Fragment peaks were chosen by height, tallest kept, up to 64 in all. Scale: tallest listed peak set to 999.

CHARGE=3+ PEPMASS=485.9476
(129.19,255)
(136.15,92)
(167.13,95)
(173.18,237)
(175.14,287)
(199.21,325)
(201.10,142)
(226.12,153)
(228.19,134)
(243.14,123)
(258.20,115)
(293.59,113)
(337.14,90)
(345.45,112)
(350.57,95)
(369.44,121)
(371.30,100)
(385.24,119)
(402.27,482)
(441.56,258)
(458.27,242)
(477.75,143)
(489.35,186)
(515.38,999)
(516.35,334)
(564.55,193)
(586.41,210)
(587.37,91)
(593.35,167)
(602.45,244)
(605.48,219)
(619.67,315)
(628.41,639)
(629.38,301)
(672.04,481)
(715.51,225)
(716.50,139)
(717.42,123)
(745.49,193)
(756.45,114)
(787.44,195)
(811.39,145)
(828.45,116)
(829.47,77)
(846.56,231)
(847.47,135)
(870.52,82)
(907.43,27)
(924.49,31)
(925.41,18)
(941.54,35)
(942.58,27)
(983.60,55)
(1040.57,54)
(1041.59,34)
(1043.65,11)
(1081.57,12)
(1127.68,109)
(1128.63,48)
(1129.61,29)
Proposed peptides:
* KESLQNQLINIR (confident)
PTMs: none
Chemical formula: C62H110N20O20
Precursor error: +0.3 ppm
Share of listed intensity explained: 47%
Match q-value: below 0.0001
Taxon: Mus musculus
Neutral mass: 1454.821 Da
Stretches of unproven order: K1-E2, N10-I11
Labelled peaks: b3++ at 173.18, y1 at 175.14, b2 at 258.20, b5++ at 293.59, b6++ at 350.57, y3-NH3 at 385.24, y3 at 402.27, b4 at 458.27, y4 at 515.38, y4 13C at 516.35, b5 at 586.41, b5 13C at 587.37, y5 at 628.41, y5 13C at 629.38, y6 at 756.45, b7-NH3 at 811.39, b7 at 828.45, b7 13C at 829.47, y7 at 870.52, b8-NH3 at 924.49, b8-NH3 13C at 925.41, b8 at 941.54, b8 13C at 942.58

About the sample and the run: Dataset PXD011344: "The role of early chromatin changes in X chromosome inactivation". Source species: Mus musculus. Nuclear extracts, anti-FLAG M2 magnetic bead IP, on-bead trypsin/LysC digestion, C18 StageTip desalting; nano-LC on 50 cm C18 column, 100 min gradient, Orbitrap Fusion with HCD fragmentation and ion trap MS2; label-free quantification. Recorded for this sample: strain: TX1072 female embryonic stem cell line or derived clone; material: embryonic stem cell nuclear extract; extract: anti-FLAG immunoprecipitation, on-bead digest. Digestion protease: trypsin. The fragmentation method was HCD, and the measurements were made on Orbitrap Fusion. Fragment m/z values are accurate only to about 0.5.